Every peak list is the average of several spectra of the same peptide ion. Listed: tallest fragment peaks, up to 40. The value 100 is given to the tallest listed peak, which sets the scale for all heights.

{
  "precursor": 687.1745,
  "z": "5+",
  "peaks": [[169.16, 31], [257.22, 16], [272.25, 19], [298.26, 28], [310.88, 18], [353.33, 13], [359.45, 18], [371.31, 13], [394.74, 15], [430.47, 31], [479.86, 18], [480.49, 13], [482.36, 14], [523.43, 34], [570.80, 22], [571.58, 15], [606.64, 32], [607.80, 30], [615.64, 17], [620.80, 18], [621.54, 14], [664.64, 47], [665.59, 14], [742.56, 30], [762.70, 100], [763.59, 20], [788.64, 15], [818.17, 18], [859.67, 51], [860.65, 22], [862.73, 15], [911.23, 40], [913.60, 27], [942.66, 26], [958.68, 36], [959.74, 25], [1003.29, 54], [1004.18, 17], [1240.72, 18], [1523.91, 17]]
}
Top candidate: RIPVGPPAAVVTAVVPSPAEPVSPDDGFHRKPTA, probability 0.90
Theoretical neutral mass: 3430.8361 Da
Stretches of unproven order: R1-G5, V11-A13, P16-S17, A19-E20, P21-V22, P24-D26, G27-A34
Ions assigned: b_6++ = 310.88 | b_7++ = 359.45 | b_8++ = 394.74 | b_9++ = 430.47 | b_10++ = 479.86 | b_5+ = 523.43 | b_13++ = 615.64 | y_11++ = 620.80 | y_12++ = 664.64 | y_14++ = 762.70 | b_8+ = 788.64 | b_9+ = 859.67 | b_9+ isotope = 860.65 | y_16++ = 862.73 | y_17++ = 911.23 | y_8+ = 913.60 | b_10+ = 958.68 | b_10+ isotope = 959.74 | y_19++ = 1003.29 | y_11+ = 1240.72 | y_14+ = 1523.91

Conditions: organism=Zea mays. Peptide fragmentation: HCD. MS2 resolution: low (0.5 m/z tolerance).